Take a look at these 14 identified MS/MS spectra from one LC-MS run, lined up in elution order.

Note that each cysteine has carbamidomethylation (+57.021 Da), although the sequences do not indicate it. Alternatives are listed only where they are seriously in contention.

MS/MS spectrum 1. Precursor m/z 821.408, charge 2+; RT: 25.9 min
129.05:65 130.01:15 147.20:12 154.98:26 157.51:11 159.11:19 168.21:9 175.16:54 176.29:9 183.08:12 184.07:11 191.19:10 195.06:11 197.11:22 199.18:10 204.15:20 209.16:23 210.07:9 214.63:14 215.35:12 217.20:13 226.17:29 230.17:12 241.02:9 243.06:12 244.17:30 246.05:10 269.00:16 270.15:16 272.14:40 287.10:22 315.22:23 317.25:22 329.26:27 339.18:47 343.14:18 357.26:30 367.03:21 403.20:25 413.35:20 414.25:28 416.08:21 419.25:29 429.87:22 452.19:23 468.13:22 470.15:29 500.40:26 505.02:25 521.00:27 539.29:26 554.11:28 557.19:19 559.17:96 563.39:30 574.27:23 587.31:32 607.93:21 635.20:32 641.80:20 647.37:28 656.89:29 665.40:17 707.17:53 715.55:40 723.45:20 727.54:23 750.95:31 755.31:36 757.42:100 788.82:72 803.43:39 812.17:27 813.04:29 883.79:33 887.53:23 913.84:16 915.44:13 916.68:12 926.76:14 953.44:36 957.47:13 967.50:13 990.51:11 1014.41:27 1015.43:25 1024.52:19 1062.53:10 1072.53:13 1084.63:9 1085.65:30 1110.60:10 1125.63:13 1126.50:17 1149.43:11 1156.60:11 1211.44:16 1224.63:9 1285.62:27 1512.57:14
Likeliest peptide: DKIEAAVNQNPEEGK
Certainty: 99%
Alternatives: nothing close
Molecular formula: C68H112N20O27; Intensity explained: 24%; Observed mass: 1640.801 Da
Fragment assignments:
y1-H2O 129.05
y1 147.20
y2 204.15
b2-H2O 226.17
b2 244.17
y3-H2O 315.22
a3 329.26
b3-H2O 339.18
b3 357.26
b4-H2O 468.13
b5-H2O 539.29
b5 557.19
y5 559.17
b7 727.54
y8 915.44
y9 1014.41
y10 1085.65
y11 1156.60
y12 1285.62

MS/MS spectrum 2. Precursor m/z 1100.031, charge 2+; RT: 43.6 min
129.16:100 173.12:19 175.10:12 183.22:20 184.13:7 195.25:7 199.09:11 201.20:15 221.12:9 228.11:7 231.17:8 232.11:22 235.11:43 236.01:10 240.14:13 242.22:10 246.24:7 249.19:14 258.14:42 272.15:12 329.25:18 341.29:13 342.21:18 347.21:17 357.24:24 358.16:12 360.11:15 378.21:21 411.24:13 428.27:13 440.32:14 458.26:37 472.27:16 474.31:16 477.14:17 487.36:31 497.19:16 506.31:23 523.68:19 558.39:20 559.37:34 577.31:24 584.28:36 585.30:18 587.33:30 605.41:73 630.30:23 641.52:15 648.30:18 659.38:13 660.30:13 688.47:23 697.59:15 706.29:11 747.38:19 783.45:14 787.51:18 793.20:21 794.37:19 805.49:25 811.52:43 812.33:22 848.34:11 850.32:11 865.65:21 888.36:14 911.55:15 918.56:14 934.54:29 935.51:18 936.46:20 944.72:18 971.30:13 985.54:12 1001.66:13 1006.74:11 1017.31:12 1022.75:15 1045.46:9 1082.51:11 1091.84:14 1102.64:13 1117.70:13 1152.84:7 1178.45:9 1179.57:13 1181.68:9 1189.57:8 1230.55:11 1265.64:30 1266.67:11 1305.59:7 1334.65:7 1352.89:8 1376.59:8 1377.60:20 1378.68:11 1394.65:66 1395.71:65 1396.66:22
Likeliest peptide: SIKETFVPPTNHTYPHMEA
Certainty: 99%
Alternatives: nothing close
Molecular formula: C99H147N25O30S; Intensity explained: 28%; Observed mass: 2198.047 Da
Fragment assignments:
a2 173.12
b2-H2O 183.22
b2 201.20
b3 329.25
b4-H2O 440.32
b4 458.26
y4 487.36
b5 559.37
y5 584.28
y5 13C 585.30
b6-H2O 688.47
b6 706.29
y6 747.38
b7-H2O 787.51
b7 805.49
y7 848.34
y8 985.54
b12-NH3 1334.65
y12-H2O 1376.59
y12-NH3 1377.60
y12-NH3 13C 1378.68
y12 1394.65
y12 13C 1395.71

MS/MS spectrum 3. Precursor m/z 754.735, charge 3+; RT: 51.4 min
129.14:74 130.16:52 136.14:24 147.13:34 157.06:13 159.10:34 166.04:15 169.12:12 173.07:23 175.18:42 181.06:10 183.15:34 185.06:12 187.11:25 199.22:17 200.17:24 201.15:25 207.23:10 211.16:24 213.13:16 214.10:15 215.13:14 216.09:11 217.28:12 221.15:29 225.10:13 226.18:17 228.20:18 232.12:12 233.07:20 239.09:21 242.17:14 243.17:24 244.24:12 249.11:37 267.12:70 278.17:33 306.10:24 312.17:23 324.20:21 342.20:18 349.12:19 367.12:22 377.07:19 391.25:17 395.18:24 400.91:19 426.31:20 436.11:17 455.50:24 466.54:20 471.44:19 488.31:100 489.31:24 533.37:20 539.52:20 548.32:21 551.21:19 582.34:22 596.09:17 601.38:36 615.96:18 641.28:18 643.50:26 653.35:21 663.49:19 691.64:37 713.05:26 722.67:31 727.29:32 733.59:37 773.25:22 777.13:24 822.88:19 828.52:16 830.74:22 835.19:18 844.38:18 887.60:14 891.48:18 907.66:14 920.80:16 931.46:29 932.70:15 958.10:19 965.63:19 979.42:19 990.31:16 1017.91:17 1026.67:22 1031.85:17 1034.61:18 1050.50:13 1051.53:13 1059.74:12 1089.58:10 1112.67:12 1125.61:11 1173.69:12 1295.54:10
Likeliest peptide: EHGAPIKNIENQSSGVIPIMK
Certainty: 99%
Alternatives: nothing close
Molecular formula: C98H164N28O31S; Intensity explained: 28%; Observed mass: 2261.183 Da
Fragment assignments:
y1-H2O 129.14
y1 147.13
a2 239.09
b2-H2O 249.11
b2 267.12
y2 278.17
b3-H2O 306.10
b3 324.20
y3 391.25
b4 395.18
y4 488.31
y4 13C 489.31
y5 601.38
b7 733.59
y8 844.38
y9 931.46
b10 1089.58
y11 1173.69

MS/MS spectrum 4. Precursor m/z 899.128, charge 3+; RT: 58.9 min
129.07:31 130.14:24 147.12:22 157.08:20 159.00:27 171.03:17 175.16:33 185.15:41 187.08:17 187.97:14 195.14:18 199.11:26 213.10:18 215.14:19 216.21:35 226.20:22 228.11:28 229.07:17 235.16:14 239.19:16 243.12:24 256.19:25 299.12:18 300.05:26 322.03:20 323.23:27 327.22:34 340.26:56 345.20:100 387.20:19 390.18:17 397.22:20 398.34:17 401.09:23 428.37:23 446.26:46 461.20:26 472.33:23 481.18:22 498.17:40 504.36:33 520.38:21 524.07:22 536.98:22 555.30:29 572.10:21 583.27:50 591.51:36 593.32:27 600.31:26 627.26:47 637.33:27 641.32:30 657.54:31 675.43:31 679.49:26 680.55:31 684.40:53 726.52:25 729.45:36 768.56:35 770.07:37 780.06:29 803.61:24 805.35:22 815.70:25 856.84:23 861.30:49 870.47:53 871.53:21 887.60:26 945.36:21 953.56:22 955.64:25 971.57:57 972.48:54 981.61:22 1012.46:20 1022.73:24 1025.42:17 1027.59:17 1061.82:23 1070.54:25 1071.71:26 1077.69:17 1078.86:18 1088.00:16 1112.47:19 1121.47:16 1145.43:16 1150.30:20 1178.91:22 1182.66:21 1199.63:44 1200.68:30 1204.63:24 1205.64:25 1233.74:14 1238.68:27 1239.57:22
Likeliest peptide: NPQGTGVGKDAITSGLEVTWTHTPTK
Certainty: 99%
Alternatives: nothing close
Molecular formula: C117H187N33O40; Intensity explained: 32%; Observed mass: 2694.362 Da
Fragment assignments:
y1-H2O 129.07
y1 147.12
immonium W 159.00
b2-NH3 195.14
b3 340.26
y3 345.20
b4 397.22
y4 446.26
b5-NH3 481.18
b5 498.17
b6 555.30
y5 583.27
y10 2+ 600.31
b7-NH3 637.33
y6 684.40
y25 3+ 861.30
y7 870.47
y8 971.57
y9 1070.54
y22 2+ 1150.30
y23 2+ 1178.91
y10 1199.63
y10 13C 1200.68

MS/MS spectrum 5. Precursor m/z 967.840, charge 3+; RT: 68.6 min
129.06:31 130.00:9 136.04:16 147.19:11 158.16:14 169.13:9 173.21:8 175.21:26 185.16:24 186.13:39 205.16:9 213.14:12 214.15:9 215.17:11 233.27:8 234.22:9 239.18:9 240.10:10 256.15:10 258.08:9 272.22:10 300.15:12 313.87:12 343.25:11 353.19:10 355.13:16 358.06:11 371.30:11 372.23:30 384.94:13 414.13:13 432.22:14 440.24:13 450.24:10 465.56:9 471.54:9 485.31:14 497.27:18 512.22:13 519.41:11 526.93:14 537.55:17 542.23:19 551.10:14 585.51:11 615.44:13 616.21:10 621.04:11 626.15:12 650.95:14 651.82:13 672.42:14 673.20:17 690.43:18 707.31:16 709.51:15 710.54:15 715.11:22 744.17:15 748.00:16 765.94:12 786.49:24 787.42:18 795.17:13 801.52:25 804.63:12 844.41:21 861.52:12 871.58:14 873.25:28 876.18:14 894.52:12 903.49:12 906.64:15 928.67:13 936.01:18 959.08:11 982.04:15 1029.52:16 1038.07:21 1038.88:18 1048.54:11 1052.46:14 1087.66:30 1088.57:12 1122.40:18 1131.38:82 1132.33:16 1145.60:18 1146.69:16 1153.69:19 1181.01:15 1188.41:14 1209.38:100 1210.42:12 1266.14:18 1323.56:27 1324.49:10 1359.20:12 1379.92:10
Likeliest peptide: NAADLGVSVNTDHLDLLTHEKEGALIR
Certainty: 99%
Alternatives: nothing close
Molecular formula: C124H205N37O43; Intensity explained: 34%; Observed mass: 2900.498 Da
Fragment assignments:
b3 2+ 129.06
a2 or y1-NH3 158.16
b2-NH3 169.13
y1 175.21
b2 186.13
b3-H2O 239.18
b3-NH3 240.10
b4-NH3 355.13
b4 372.23
b5 485.31
b6 542.23
y13 2+ 748.00
y7 786.49
y14 2+ 804.63
y15 2+ 873.25
y18 2+ 1038.07
y19 2+ 1087.66
y20 2+ 1131.38
y10 1153.69
y22 2+ 1209.38
y12 1379.92

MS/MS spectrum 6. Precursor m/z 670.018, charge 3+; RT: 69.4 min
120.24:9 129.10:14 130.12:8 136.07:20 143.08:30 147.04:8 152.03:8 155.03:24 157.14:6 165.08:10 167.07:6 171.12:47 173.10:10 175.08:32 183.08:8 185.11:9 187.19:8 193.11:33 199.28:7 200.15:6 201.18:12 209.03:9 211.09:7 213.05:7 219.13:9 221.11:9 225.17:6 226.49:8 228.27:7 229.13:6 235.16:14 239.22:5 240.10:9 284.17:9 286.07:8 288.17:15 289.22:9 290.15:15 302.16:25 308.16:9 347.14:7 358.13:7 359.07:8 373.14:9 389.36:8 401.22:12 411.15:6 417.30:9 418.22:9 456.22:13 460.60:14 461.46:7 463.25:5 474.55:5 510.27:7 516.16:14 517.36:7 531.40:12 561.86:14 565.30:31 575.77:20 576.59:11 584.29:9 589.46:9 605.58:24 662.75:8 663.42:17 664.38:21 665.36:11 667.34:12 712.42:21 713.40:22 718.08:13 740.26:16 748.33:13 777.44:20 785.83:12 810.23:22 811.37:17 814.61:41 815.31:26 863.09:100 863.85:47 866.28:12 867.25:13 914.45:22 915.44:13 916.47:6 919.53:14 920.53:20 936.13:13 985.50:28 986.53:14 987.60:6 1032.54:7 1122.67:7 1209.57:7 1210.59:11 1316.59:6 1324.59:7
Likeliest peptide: AVIPGFVDSHAHLVFAGDR
Certainty: 99%
Alternatives: nothing close
Molecular formula: C92H138N26O25; Intensity explained: 43%; Observed mass: 2007.032 Da
Fragment assignments:
a2 143.08
y1-H2O 157.14
b2 171.12
y1 175.08
b3 284.17
y2 290.15
y3 347.14
y7 2+ 389.36
y4-NH3 401.22
y4 418.22
y10 2+ 561.86
y5 565.30
y11 2+ 605.58
y12 2+ 662.75
y6 664.38
y6 13C 665.36
y13 2+ 712.42
b14-H2O 2+ 713.40
y7 777.44
y14 2+ 785.83
y15 2+ 814.61
y16 2+ 863.09
y8 914.45
y8 13C 915.44
y17 2+ 919.53
y9 985.50
y9 13C 986.53
y10 1122.67
y11 1209.57
y12 1324.59

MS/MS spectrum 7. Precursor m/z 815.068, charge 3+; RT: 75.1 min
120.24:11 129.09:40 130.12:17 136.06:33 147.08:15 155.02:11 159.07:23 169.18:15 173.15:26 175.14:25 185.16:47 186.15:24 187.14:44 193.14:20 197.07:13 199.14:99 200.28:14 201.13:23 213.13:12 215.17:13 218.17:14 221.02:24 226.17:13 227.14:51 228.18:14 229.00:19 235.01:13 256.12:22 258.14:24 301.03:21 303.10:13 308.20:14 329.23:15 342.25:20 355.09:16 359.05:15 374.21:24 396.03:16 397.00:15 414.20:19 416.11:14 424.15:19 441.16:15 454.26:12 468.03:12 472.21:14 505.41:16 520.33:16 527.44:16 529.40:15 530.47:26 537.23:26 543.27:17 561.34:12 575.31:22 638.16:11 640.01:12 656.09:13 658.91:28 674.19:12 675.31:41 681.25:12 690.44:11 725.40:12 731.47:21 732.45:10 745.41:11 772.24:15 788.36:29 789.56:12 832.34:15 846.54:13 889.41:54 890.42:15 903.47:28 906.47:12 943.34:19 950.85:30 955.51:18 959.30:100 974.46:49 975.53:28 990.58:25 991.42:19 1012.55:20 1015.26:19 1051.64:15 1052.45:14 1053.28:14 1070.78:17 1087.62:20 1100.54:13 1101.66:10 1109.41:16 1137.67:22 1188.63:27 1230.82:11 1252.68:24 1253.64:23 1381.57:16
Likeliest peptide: LLDGQPEFYKDFTGTGNSLNAR
Certainty: 99%
Alternatives: nothing close
Molecular formula: C108H163N29O36; Intensity explained: 30%; Observed mass: 2442.182 Da
Fragment assignments:
immonium F 120.24
immonium Y 136.06
y1 175.14
a2 199.14
b2 227.14
b3 342.25
b5 527.44
y5-NH3 543.27
y6 674.19
y7 731.47
y7 13C 732.45
y8 832.34
y9 889.41
y9 13C 890.42
y17 2+ 959.30
y10 990.58
y10 13C 991.42
y19 2+ 1051.64
y20 2+ 1109.41
y11 1137.67
y12 1252.68
y12 13C 1253.64

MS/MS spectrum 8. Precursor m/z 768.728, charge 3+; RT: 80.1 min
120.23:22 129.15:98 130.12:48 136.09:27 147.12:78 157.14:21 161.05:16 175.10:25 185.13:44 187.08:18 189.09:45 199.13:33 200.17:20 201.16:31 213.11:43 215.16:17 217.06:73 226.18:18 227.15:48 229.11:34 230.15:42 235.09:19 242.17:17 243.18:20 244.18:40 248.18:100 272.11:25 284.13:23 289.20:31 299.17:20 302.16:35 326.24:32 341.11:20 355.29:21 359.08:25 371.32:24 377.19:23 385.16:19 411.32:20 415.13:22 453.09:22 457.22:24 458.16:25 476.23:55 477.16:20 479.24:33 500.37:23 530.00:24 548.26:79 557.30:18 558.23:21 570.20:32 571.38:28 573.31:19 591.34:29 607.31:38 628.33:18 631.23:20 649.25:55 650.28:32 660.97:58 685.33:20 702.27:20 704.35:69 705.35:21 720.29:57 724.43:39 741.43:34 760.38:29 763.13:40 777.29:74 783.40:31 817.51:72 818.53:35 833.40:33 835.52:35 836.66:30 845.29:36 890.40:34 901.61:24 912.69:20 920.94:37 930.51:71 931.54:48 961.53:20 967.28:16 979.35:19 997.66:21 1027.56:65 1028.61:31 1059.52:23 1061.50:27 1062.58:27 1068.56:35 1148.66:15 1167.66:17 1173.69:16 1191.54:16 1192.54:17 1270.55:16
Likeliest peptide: GMLLAAEKLDAETALQTGMANR
Certainty: 99%
Alternatives: nothing close
Molecular formula: C96H166N28O33S2; Intensity explained: 19%; Observed mass: 2303.162 Da
Fragment assignments:
y1-H2O 157.14
a2 161.05
y1 175.10
b2 189.09
y2-NH3 272.11
b3-H2O 284.13
y2 289.20
b3 302.16
b4 415.13
y5 548.26
b6 or b11 2+ 557.30
y17 3+ 607.31
y6 649.25
y7-NH3 760.38
y7 777.29
y8 890.40
y9 961.53
y10 1062.58
y11 1191.54

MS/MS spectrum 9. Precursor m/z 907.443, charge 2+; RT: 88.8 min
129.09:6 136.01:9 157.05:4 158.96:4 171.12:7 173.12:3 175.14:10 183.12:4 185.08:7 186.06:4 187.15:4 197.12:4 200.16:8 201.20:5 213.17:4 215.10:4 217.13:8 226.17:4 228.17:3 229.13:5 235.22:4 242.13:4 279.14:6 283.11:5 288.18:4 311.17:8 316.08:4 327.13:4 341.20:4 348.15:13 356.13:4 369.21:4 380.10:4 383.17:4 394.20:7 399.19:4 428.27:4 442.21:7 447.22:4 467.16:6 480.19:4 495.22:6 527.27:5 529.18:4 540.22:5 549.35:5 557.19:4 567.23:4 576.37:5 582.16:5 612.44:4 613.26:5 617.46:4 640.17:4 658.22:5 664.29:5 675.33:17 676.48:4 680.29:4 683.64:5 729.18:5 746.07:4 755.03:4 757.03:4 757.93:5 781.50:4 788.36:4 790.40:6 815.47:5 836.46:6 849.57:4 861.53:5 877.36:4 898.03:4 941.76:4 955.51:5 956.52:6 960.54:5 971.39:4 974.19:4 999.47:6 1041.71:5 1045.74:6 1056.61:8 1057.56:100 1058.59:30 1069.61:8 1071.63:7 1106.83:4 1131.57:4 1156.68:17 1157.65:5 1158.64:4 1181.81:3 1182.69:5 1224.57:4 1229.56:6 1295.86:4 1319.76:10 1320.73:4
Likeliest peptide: TDMFYVPVADVGATATR
Certainty: 99%
Alternatives: nothing close
Molecular formula: C80H124N20O26S; Intensity explained: 43%; Observed mass: 1812.871 Da
Fragment assignments:
immonium Y 136.01
y1 175.14
b2 217.13
b3 348.15
a4 467.16
b4 495.22
y6 576.37
b5-H2O 640.17
b5 658.22
y7 675.33
y7 13C 676.48
y8 790.40
b7-H2O 836.46
y9 861.53
y10 960.54
y11 1057.56
y11 13C 1058.59
y12 1156.68
y12 13C 1157.65
y13 1319.76
y13 13C 1320.73

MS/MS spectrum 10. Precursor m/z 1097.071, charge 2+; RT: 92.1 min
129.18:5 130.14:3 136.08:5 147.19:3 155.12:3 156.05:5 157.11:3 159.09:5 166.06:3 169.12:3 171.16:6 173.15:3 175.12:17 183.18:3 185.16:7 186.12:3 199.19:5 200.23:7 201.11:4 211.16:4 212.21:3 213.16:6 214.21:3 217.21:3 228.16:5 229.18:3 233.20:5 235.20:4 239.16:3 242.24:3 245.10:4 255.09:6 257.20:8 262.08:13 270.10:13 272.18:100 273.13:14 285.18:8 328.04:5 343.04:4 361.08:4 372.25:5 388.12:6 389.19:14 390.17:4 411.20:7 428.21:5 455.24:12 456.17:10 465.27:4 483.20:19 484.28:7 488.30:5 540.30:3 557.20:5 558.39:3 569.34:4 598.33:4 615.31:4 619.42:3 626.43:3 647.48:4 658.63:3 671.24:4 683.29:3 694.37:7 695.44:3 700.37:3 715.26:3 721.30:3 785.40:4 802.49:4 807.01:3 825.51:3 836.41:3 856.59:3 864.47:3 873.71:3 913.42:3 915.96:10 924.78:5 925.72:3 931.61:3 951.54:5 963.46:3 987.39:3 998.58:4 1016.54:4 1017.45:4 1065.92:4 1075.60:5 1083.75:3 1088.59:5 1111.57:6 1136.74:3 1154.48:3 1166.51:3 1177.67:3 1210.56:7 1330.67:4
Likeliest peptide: TPFHPYSDALLSAVPIPDPR
Certainty: 99%
Alternatives: nothing close
Molecular formula: C102H153N25O29; Intensity explained: 38%; Observed mass: 2192.127 Da
Fragment assignments:
immonium Y 136.08
a2 171.16
y1 175.12
b2 199.19
y2 272.18
a4 455.24
b4-H2O 465.27
b4 483.20
y4 484.28
y6 694.37
y6 13C 695.44
a6 715.26
a7 802.49
y8 864.47
y17-H2O 2+ or y17-NH3 2+ 915.96
y9 951.54
b9 1016.54
b10-H2O 1111.57
y11 1177.67

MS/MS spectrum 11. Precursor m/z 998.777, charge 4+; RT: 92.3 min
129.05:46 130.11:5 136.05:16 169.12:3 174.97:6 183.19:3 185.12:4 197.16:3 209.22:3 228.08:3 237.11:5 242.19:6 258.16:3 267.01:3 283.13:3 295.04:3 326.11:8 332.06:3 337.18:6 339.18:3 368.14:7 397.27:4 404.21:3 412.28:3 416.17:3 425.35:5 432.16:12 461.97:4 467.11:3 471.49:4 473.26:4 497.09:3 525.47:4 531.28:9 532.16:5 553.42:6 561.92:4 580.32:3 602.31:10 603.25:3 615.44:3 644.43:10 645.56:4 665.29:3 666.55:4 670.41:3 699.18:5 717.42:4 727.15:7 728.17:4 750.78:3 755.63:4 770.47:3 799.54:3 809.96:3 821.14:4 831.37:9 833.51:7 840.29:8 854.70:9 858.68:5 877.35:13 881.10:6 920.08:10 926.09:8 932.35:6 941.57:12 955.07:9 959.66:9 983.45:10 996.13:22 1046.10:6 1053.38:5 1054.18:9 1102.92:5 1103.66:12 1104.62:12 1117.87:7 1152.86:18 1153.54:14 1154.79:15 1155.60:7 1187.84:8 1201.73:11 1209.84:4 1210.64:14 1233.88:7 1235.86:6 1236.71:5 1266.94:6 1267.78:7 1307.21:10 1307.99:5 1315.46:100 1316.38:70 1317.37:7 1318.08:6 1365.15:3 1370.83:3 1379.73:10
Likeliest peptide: M(ox)FHVLTLTYLKPLDVVDQTRPAHVAWLNDEVAAGR
Certainty: 99%
Alternatives: nothing close
Molecular formula: C181H283N49O51S; Intensity explained: 38%; Observed mass: 3991.079 Da
Fragment assignments:
immonium Y 136.05
b2 295.04
a3 404.21
b3 432.16
y5 473.26
b4 531.28
y6 602.31
y6 13C 603.25
b5 644.43
b5 13C 645.56
y7 717.42
y8 831.37
y24 3+ 877.35
y25 3+ 920.08
b8-H2O 941.57
b25 3+ 955.07
b8 959.66
y18 2+ 996.13
b9-H2O 1104.62
y21 2+ 1152.86
y31 3+ 1154.79
y11 1201.73
y24 2+ 1315.46

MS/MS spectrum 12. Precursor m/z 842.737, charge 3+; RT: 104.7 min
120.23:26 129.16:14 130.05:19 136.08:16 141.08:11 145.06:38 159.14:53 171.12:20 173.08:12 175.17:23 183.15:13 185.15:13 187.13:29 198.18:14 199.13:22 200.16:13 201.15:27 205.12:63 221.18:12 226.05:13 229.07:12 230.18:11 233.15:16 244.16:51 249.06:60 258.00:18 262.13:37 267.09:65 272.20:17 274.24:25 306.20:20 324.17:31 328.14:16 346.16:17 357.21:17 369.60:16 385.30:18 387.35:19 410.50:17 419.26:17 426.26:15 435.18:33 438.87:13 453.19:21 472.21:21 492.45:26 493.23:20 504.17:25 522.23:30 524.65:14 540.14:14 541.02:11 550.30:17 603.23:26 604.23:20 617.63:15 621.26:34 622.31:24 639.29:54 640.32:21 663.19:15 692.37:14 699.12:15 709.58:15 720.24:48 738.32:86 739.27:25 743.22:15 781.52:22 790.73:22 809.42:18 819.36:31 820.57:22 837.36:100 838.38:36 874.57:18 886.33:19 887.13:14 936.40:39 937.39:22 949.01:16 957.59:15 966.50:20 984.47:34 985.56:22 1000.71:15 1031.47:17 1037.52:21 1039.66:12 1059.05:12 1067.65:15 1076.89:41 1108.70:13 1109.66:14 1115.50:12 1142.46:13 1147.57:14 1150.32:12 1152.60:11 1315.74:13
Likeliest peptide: EHGESVVVFMTPEHWLSADLGSV
Certainty: 99%
Alternatives: nothing close
Molecular formula: C113H168N28O36S; Intensity explained: 49%; Observed mass: 2525.189 Da
Fragment assignments:
immonium W 159.14
y2-H2O 187.13
y2 205.12
y3-H2O 244.16
b2-H2O 249.06
y3 262.13
b2 267.09
b3 324.17
y4-H2O 357.21
b8 2+ 419.26
b4-H2O 435.18
b4 453.19
y5-H2O 472.21
b5-H2O 522.23
b5 540.14
b6-H2O 621.26
b6 639.29
b6 13C 640.32
b7 738.32
b7 13C 739.27
b14-H2O 2+ 781.52
a8 809.42
b8-H2O 819.36
b8 837.36
b8 13C 838.38
b15-H2O 2+ 874.57
b9-H2O 966.50
b9 984.47
b9 13C 985.56
y19 2+ 1037.52
b19-H2O 2+ 1067.65
b19 2+ 1076.89
b10 1115.50

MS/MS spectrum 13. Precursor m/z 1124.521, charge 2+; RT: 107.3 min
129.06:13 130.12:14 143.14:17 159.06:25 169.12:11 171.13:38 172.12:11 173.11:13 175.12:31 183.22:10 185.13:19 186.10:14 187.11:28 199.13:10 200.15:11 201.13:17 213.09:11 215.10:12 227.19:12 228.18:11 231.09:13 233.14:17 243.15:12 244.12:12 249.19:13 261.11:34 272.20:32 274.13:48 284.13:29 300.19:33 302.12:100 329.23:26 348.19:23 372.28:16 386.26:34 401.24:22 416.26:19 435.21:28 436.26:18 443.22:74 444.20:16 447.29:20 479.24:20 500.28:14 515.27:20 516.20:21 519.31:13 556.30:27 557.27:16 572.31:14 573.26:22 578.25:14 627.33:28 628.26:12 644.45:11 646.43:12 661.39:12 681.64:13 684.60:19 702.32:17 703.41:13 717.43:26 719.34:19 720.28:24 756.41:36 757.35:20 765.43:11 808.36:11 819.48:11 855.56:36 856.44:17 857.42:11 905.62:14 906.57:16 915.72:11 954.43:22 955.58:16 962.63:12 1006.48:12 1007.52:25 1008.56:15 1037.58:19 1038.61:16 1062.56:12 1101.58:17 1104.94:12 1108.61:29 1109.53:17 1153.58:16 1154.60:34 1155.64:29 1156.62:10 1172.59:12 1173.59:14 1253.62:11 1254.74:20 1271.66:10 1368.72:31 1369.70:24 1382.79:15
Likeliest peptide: DWVDGENPYAM(ox)VVEALGGPGR
Certainty: 99%
Alternatives: nothing close
Molecular formula: C98H146N26O33S; Intensity explained: 36%; Observed mass: 2247.027 Da
Fragment assignments:
immonium W 159.06
y1 175.12
y2-NH3 215.10
a2 274.13
b2-H2O 284.13
b2 302.12
y3 329.23
y4 386.26
b3 401.24
y5 443.22
y5 13C 444.20
b4 516.20
y6 556.30
b5 573.26
y7 627.33
y7 13C 628.26
b6 702.32
y8 756.41
y8 13C 757.35
y9 855.56
y9 13C 856.44
y10 954.43
y10 13C 955.58
y11 1101.58
y12 1172.59

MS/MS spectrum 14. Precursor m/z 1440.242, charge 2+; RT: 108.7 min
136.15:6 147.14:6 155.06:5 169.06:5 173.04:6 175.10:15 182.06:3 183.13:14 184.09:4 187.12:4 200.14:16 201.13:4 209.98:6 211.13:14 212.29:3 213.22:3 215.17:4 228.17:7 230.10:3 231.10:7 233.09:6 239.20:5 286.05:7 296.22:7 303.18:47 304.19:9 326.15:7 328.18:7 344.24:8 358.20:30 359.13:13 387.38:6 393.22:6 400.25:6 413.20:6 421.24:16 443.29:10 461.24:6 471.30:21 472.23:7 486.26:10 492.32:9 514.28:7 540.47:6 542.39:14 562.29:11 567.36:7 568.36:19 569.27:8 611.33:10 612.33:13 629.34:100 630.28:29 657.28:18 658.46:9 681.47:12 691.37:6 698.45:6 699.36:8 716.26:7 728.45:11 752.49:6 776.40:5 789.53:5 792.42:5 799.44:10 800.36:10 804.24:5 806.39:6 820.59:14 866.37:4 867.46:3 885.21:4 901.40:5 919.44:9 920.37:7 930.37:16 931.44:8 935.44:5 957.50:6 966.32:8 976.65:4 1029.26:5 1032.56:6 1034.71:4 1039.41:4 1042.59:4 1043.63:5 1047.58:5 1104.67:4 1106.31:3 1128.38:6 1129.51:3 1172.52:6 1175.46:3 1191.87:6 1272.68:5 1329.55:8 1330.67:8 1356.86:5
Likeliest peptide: QVPIFIADYVLAGYGTGAIMAVPGGDQR
Certainty: 99%
Alternatives: nothing close
Molecular formula: C131H203N33O38S; Intensity explained: 45%; Observed mass: 2878.469 Da
Fragment assignments:
immonium Y 136.15
y1 175.10
a2 200.14
b2-NH3 211.13
b2 228.17
y2 303.18
y3-H2O 400.25
b4-NH3 421.24
y5-H2O 514.28
b5-H2O 567.36
b5-NH3 568.36
b5-NH3 13C 569.27
y6-H2O 611.33
y6-NH3 612.33
y6 629.34
y6 13C 630.28
b6-NH3 681.47
b6 698.45
y7 728.45
b7-NH3 752.49
y8 799.44
y9 930.37
y9 13C 931.44
y10 1043.63
b9 1047.58
y13 1272.68
y14 1329.55

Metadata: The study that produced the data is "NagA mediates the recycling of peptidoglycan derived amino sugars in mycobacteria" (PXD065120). Material from Mycolicibacterium smegmatis was analysed. Sample conditions: material: whole cells; medium: Middlebrook 7H9; time: mid-exponential phase (OD600 0.8); genotype: nagA deletion mutant. Cleavage enzyme: trypsin. These spectra were measured on Orbitrap Fusion. Fragment tolerance: 0.5 m/z.